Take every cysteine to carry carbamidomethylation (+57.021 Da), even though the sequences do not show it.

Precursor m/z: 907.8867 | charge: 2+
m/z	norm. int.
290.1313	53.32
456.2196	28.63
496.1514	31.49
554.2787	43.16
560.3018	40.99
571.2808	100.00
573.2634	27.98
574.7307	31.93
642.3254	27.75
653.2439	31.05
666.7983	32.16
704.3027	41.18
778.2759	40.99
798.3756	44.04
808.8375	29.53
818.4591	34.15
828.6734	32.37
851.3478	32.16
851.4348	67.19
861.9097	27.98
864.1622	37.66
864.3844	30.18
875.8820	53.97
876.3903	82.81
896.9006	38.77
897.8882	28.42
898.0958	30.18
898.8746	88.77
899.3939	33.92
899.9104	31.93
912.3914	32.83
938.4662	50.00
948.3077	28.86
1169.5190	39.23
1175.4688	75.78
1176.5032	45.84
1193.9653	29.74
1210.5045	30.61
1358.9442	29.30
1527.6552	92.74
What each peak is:
- precursor-H2O++, 898.8746
- y8+, 851.4348
- y9+, 938.4662
- y5+, 560.3018
Sequence: (pyro)-QDEM(ox)M(ox)GVASPGHGVQEK [tentative]

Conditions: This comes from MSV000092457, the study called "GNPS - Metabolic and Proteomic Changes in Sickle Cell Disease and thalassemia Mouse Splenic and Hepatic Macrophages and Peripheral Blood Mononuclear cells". Derived from Mus musculus. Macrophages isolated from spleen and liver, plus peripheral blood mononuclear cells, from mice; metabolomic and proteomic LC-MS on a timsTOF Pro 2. Conditions of this sample: material: spleen macrophages; health: beta-thalassemia; genotype: Hbbth3/+ (heterozygous beta1/beta2 globin deletion). Enzyme used for proteolysis: trypsin. The instrument was timsTOF Pro 2.